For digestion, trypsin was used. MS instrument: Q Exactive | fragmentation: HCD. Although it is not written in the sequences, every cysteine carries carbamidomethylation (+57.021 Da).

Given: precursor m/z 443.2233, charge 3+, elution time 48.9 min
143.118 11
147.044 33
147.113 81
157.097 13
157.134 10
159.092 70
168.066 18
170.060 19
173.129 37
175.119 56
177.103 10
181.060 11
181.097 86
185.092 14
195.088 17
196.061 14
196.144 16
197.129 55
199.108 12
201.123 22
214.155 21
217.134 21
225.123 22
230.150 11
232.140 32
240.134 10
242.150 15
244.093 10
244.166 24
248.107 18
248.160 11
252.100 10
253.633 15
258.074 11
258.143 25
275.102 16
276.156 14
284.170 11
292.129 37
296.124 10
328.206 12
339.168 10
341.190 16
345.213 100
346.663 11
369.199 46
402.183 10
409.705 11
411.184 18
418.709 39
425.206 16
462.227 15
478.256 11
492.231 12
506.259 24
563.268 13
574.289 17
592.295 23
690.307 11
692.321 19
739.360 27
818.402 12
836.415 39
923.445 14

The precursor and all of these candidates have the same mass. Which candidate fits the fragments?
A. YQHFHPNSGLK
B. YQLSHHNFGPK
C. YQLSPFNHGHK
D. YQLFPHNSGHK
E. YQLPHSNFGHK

C, sequence YQLSPFNHGHK. Count of matched b and y ions: 2 for A, 7 for B, 11 for C, 6 for D and 6 for E.

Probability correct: 0.99
Ion assignments: 147.113 (y1); 836.415 (y7); 418.709 (y7^2+); 292.129 (b2); 739.360 (y6); 592.295 (y5); 574.289 (y10-17^2+); 341.190 (y3); 275.102 (b2-17); 462.227 (y8^2+); 923.445 (y8); 690.307 (internal PFNHGH); 478.256 (y4); 284.170 (y2)